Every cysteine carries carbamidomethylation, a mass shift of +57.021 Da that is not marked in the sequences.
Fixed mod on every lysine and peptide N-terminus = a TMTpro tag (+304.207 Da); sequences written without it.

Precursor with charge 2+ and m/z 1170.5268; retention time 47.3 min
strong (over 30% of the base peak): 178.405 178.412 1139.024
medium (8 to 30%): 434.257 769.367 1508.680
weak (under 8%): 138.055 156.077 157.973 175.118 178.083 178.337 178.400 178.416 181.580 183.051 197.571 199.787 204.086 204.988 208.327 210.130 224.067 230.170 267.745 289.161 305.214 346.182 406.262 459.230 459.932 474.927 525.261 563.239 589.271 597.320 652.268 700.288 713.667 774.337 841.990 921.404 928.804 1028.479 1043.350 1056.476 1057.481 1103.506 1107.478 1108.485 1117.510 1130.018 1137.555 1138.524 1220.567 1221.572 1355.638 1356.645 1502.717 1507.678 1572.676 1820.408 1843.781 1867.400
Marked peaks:
mz,ion
434.257,b1
1508.680,y13-CH4SO iso1
769.367,b4
1138.524,prec-CH4SO(2+)
1507.678,y13-CH4SO
1057.481,b7 iso1
1056.476,b7
774.337,y7-CH4SO
406.262,a1
921.404,y8-CH4SO
597.320,b2
175.118,y1
1107.478,y9-CH4SO
1028.479,a7
305.214,intact tag
459.230,y4-CH4SO
1221.572,y10-CH4SO iso1
1355.638,b9
1502.717,b10
652.268,y5
1220.567,y10-CH4SO
289.161,y2
Peptide call: EYGDTGEIWFGEESM(+15.99)NR, good, 90%
Molecular formula: C95[13C]7H147N23[15N]2O36S
Error: +2.3 ppm
Explained intensity: 20%
Bond coverage: 9 of 16
Protein: EEF1A lysine methyltransferase 2 (EEF1AKMT2, Q5JPI9)
Residues: 51-67
Organism: Homo sapiens
Measured neutral mass: 2339.039 Da

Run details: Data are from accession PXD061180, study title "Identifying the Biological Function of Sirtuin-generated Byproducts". Derived from Homo sapiens. Sample details: strain: HCT116; material: cell lysate; extract: soluble fraction after 48-58 °C heat gradient; multiplexed treatments: water control, O-acetyl-ADP-ribose, ADP-ribose, nicotinamide, NAD, AMP (1 mM each). The digest was prepared with trypsin. Fragmentation was carried out by HCD, with Orbitrap Fusion Lumos as the instrument.